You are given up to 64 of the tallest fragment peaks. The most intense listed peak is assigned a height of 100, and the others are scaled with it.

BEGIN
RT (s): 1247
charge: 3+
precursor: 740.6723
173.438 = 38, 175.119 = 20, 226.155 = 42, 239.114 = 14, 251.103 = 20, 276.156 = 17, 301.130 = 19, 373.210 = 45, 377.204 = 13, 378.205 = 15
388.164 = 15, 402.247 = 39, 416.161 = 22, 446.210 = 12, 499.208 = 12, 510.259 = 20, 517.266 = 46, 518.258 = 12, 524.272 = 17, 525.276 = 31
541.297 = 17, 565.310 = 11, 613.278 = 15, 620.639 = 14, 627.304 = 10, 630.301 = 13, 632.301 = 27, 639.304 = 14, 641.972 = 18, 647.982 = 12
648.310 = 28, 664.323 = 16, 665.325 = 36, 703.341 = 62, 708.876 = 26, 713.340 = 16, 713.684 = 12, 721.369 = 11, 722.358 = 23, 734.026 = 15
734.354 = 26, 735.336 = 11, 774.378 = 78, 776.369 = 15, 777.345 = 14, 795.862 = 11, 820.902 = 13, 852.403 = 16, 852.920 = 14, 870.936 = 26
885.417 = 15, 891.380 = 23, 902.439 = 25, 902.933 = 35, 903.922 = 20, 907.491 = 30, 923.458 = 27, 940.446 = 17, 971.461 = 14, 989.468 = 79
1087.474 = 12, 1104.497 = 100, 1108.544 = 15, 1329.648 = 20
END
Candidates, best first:
  N[Deamidated]YHTLM[Oxidation]NPKDSQAADDQVR - 95%
Mods: deamidation on N1 and oxidation on M6; Formula: C91H142N28O35S; Mass error: +1.7 ppm; Matched intensity: 53%; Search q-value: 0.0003; Protein match: Major outer membrane protein (HMPREF0397_1003, D5RCR8); Position in protein: 114-132; Order not fixed by the main ion series: N1-Y2, P8-K9, Q17-V18
Fragment annotation: 175.119 y1, 226.155 internal-PK, 239.114 internal-HT, 251.103 a2, 301.130 internal-YH, 388.164 a3, 402.247 y3, 416.161 b3, 632.301 y5, 665.325 y12 2+, 703.341 y6, 713.340 y13-H2O 2+, 722.358 y13 2+, 774.378 y7, 795.862 y14 2+, 852.403 y15 2+, 870.936 y16-CH4SO 2+, 885.417 y8-NH3, 891.380 b7, 902.439 y8, 902.933 y16 2+, 971.461 y17 2+, 989.468 y9, 1087.474 y10-NH3, 1104.497 y10, 1329.648 y12

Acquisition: Sample from Fusobacterium nucleatum subsp. nucleatum ATCC 23726. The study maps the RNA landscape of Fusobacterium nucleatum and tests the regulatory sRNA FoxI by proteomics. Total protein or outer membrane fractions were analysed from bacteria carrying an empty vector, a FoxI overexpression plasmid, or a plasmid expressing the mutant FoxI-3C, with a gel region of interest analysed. Sample details: strain: ATCC 23726. Peptides were generated by digestion with trypsin. MS/MS on Orbitrap Fusion, fragmentation by HCD.